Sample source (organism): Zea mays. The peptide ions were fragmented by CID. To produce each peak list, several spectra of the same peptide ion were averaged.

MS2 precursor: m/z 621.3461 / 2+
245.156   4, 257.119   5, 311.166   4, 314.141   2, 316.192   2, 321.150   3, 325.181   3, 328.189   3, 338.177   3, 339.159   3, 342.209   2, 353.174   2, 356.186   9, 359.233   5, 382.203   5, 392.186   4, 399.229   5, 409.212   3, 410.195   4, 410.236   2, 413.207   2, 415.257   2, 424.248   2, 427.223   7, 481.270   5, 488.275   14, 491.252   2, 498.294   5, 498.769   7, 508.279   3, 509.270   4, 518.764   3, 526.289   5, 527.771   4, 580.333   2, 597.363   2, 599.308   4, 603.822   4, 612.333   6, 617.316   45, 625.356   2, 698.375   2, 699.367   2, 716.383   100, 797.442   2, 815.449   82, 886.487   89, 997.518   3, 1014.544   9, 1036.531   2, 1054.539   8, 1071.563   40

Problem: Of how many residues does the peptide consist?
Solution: A total of 12 residues.

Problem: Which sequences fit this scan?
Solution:
1) GIGQAVVEELAR 99%

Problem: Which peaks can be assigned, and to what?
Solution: int GQA at 257.119 | a4 at 328.189 | b4-H2O at 338.177 | b4-NH3 at 339.159 | y3-NH3 at 342.209 | b4 at 356.186 | y3 at 359.233 | a5 at 399.229 | b5-H2O at 409.212 | b5-NH3 at 410.195 | b5 at 427.223 | y4 at 488.275 | a6 at 498.294 | y9-H2O(2+) at 498.769 | b6-H2O at 508.279 | b6 at 526.289 | y10-NH3(2+) at 527.771 | a7 at 597.363 | y5-H2O at 599.308 | precursor-H2O(2+) at 612.333 | y5 at 617.316 | b7 at 625.356 | y6-H2O at 698.375 | y6 at 716.383 | y7-H2O at 797.442 | y7 at 815.449 | y8 at 886.487 | y9-NH3 at 997.518 | y9 at 1014.544 | y10-NH3 at 1054.539 | y10 at 1071.563

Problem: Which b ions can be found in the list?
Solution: b4, b5, b6 and b7.

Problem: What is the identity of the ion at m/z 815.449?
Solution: m/z 815.449 corresponds to y7, i.e. the last 7 residues (VVEELAR), charge 1+.